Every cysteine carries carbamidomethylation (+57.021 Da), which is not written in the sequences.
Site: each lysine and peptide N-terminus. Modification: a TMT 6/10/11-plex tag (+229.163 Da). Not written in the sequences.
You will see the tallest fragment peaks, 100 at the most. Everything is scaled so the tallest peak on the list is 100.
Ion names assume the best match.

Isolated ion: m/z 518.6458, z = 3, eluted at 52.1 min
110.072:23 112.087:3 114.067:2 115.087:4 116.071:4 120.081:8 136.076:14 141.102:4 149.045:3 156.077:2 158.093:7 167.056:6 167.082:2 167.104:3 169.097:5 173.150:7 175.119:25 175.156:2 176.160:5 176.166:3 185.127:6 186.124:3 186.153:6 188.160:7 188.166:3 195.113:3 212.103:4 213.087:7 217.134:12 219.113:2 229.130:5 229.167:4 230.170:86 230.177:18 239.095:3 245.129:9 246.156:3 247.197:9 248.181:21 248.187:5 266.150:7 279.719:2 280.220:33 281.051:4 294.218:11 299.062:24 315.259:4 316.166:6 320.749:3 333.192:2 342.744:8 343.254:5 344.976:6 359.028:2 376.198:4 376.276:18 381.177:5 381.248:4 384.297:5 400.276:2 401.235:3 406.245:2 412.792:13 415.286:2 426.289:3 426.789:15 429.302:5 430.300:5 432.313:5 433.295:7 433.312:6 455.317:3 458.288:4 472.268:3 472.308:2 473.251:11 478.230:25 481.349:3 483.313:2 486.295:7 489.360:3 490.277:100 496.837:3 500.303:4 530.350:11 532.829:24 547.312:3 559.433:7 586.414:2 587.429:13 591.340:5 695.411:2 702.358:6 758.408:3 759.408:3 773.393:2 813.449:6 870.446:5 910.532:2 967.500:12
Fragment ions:
* 112.09 = immonium R-NH3
* 120.08 = immonium F
* 158.09 = y1-NH3
* 175.12 = y1
* 229.13 = y2-NH3
* 230.17 = intact tag
* 246.16 = y2
* 266.15 = int. PPA
* 294.22 = b1²⁺
* 316.17 = int. PFA
* 342.74 = b2²⁺
* 376.20 = y3-NH3
* 381.18 = int. PAPD
* 426.79 = b4²⁺
* 472.27 = y4-H2O
* 473.25 = y4-NH3
* 478.23 = int. PPAPD
* 490.28 = y4
* 532.83 = b6²⁺
* 559.43 = a1
* 587.43 = b1
* 702.36 = y6
* 773.39 = y7
* 870.45 = y8
* 967.50 = y9
Top hit: KPPAPDPFAR [firm]
Modified residues: only the fixed ones
Formula: C67[13C]8H118N16[15N]2O17
Explained intensity: 47%
Bonds covered: 7 of 9
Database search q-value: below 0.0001
Organism: Homo sapiens
Measured neutral mass: 1552.916 Da

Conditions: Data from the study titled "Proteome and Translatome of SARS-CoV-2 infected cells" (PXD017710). organism=Homo sapiens. Sample details: run type: fraction series; material: cells; fraction: 6. Digestion was done with trypsin. Fragmentation: HCD; instrument: Q Exactive HF.